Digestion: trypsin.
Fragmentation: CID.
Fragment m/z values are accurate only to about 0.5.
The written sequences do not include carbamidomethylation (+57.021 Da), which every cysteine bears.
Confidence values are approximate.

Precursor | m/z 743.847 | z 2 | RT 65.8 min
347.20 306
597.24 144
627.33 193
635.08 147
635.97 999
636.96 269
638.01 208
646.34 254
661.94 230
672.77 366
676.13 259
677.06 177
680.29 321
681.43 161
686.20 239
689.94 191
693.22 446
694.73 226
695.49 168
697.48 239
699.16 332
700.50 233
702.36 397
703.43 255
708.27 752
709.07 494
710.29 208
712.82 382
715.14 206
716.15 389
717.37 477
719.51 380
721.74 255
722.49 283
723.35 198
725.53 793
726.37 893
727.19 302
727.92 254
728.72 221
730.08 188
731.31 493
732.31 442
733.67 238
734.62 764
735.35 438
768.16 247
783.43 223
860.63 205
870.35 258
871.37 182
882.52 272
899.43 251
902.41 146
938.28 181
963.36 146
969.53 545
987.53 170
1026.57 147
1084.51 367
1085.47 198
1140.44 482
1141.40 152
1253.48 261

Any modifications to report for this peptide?
The answer is no.

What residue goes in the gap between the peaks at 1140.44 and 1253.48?
gap=113.04; residue=leucine or isoleucine (L/I); residue mass=113.08

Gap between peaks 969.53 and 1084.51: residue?
Observed difference: 114.98. Matching residue: aspartate (D). Residue mass: 115.03.

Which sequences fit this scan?
1. TDWDSYCLVLSK, 99%

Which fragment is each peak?
347.20 y3; 635.97 y10²⁺; 719.51 y6; 734.62 precursor-H2O²⁺; 768.16 b6; 882.52 y7; 969.53 y8; 1084.51 y9; 1085.47 y9 isotope; 1140.44 b9; 1141.40 b9 isotope; 1253.48 b10

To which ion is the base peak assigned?
mz=635.97; ion=y10²⁺; description=the last 10 residues (WDSYCLVLSK), charge 2+

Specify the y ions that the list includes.
y3, y6, y7, y8, y9 and y10.

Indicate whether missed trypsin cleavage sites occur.
No missed sites.